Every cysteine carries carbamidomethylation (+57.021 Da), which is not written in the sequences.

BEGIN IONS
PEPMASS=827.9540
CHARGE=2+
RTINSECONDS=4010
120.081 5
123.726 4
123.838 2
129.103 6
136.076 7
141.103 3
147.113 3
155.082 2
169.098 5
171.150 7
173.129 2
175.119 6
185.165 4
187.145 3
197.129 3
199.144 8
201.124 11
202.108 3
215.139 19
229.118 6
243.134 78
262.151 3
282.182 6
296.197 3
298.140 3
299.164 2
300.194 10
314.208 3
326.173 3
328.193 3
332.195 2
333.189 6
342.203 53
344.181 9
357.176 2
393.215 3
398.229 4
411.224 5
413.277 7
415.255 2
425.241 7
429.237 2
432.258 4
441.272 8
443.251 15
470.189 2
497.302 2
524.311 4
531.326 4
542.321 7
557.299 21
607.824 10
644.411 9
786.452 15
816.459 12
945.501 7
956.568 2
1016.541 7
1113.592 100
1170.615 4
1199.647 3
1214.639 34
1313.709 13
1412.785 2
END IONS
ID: LEVVTPAEGDIVVASR, near certain
PTMs: none
Formula: C72H123N19O25
Precursor mass error: -0.2 ppm
Share of listed intensity explained: 79%
Taxon: Ectocarpus siliculosus
Precursor neutral mass: 1653.893 Da
Cleavage: one end was not made by the enzyme
Order not fixed by the main ion series: L1-E2, G9-D10
Peak labels: 141.103 is int(PA-CO); 169.098 is int(PA); 171.150 is int(VV-CO); 173.129 is int(VT-CO); 175.119 is y1; 199.144 is int(VV); 201.124 is int(VT); 215.139 is a2; 229.118 is int(EV); 243.134 is b2; 262.151 is y2; 282.182 is int(VVT-H2O); 298.140 is int(PAE); 300.194 is int(VVT); 314.208 is a3; 333.189 is y3; 342.203 is b3; 413.277 is a4; 429.237 is int(EVVT); 432.258 is y4; 441.272 is b4; 470.189 is int(PAEGD); 524.311 is b5-H2O; 531.326 is y5; 542.321 is b5; 557.299 is y11++; 607.824 is y12++; 644.411 is y6; 816.459 is y8; 945.501 is y9; 1016.541 is y10; 1113.592 is y11; 1214.639 is y12; 1313.709 is y13; 1412.785 is y14

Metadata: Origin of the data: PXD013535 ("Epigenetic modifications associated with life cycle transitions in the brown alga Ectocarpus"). Species sampled: Ectocarpus siliculosus. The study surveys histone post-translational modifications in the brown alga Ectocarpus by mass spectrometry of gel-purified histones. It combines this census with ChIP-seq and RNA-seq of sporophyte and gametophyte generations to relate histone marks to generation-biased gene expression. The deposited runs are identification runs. Proteins were proteolysed with trypsin. Mass spectrometer: Q Exactive HF-X. Fragmentation method: HCD.